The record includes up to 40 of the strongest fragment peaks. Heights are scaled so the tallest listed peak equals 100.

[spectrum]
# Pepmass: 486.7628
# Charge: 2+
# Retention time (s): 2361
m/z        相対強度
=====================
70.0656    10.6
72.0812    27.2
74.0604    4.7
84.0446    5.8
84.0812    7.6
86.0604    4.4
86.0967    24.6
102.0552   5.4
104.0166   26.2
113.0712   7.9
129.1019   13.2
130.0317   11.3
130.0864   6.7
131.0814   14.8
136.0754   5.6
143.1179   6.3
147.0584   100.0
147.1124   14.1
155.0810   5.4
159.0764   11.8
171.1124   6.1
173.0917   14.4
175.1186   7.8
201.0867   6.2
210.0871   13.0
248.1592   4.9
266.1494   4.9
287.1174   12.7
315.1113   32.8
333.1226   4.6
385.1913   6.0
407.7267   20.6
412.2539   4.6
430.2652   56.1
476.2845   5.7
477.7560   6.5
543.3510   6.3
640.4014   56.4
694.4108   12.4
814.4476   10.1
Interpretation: GTC(pam)PLPSVK (99%)
Modified residues: propionamide on C3; Chemical formula: C42H73N11O13S; Calculated mass: 971.5110 Da; Bonds covered: 5 of 8; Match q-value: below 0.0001; From protein: Flavin-containing monooxygenase 3 (FMO3, Q8HYJ9); Taxon: Bos taurus; Measured neutral mass: 971.511 Da; Order taken from the database: G1-T2, P6-V8
Fragment ions: 70.0656 [imm P], 72.0812 [imm V], 74.0604 [imm T], 84.0812 [imm K-NH3], 86.0967 [imm L/I], 129.1019 [y1-H2O], 130.0864 [y1-NH3], 131.0814 [a2], 147.1124 [y1], 159.0764 [b2], 315.1113 [b3-H2O], 333.1226 [b3], 385.1913 [int(C(pam)PL)], 407.7267 [y7^2+], 412.2539 [y4-H2O], 430.2652 [y4], 477.7560 [prec-H2O^2+], 543.3510 [y5], 640.4014 [y6], 814.4476 [y7]

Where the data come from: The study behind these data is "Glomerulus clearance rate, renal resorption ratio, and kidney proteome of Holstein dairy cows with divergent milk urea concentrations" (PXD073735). Sample species: Bos taurus. Experimental condition: strain: German Holstein; material: kidney cortex and medulla; medium: total mixed ration, 15% crude protein. Digested with trypsin. Mass spectrometer: Q Exactive HF.